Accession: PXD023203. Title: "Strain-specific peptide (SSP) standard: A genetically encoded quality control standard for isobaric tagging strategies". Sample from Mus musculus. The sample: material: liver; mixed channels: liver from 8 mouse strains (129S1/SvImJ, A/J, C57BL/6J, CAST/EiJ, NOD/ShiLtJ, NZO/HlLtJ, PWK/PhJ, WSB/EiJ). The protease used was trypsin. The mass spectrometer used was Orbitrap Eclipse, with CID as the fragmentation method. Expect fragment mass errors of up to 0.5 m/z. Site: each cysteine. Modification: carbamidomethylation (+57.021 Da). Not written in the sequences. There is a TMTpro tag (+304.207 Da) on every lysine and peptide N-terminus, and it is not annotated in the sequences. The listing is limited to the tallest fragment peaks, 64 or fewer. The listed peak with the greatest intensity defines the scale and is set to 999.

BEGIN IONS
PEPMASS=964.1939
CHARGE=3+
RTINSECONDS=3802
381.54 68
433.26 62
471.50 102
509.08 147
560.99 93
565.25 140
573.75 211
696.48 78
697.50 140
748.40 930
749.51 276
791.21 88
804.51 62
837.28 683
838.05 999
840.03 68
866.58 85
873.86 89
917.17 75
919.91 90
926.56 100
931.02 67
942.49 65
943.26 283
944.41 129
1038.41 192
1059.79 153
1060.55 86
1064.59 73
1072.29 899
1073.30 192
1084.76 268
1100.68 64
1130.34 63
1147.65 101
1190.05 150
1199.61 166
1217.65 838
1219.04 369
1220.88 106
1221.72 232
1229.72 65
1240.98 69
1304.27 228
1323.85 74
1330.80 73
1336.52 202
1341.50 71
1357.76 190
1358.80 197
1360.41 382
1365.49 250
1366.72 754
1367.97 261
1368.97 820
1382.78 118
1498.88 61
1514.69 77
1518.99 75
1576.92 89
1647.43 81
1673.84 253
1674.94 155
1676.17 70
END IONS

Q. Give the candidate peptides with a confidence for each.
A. QQLQEQSAPPSKPDGQLQFR 0.99

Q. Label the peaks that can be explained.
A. 748.40: y6; 1072.29: b14++; 1217.65: b8; 837.28: y12++; 749.51: y6 iso1; 1673.84: y12; 573.75: b7++; 1358.80: b19++; 1199.61: b8-H2O; 1674.94: y12 iso1; 1059.79: b6; 1220.88: y19-H2O++ or b17++; 1576.92: y11; 942.49: y8-H2O; 1229.72: y19++; 1498.88: b11

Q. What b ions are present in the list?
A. b6, b7, b8, b11, b14 and b19.

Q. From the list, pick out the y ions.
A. y6, y11, y12 and y19.